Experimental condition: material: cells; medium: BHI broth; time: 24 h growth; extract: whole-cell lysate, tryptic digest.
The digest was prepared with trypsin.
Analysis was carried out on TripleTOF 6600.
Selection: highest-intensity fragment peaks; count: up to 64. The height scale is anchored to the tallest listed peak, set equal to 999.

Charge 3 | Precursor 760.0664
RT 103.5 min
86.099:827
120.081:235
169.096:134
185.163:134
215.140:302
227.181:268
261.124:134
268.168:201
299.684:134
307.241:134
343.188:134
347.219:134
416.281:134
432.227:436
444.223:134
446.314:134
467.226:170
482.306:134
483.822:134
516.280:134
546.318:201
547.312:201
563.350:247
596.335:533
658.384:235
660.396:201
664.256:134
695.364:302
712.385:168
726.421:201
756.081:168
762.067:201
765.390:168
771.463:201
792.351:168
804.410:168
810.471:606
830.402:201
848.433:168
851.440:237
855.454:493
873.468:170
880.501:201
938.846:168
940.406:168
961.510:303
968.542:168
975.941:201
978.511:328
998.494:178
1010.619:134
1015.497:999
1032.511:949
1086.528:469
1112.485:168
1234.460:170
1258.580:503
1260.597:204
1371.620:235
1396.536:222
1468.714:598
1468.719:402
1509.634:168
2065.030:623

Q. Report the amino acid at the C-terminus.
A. It is lysine (K).

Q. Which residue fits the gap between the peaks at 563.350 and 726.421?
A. The separation is 163.071, consistent with tyrosine (Y) at residue mass 163.063.

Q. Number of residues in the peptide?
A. Residues: 21.

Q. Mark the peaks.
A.
86.099,Imm-L/I
120.081,Imm-F
169.096,PA internal
215.140,b2
268.168,PAV internal
416.281,y4
467.226,YFGV internal
482.306,b5
563.350,y5
726.421,y6
810.471,b8
848.433,y15^2
855.454,y7
1015.497,y8
1032.511,y19^2
1086.528,y9
1258.580,y11
1468.714,y13

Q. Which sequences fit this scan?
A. TLPAVTNLPIGDAC(cam)EYFGVLK
Confidence in the match: confident
Other possibilities: none found

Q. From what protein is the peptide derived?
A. UvrABC system protein A (uvrA2, A0A1W6C0D3), residues 426 to 446 (shared; other genes: 3).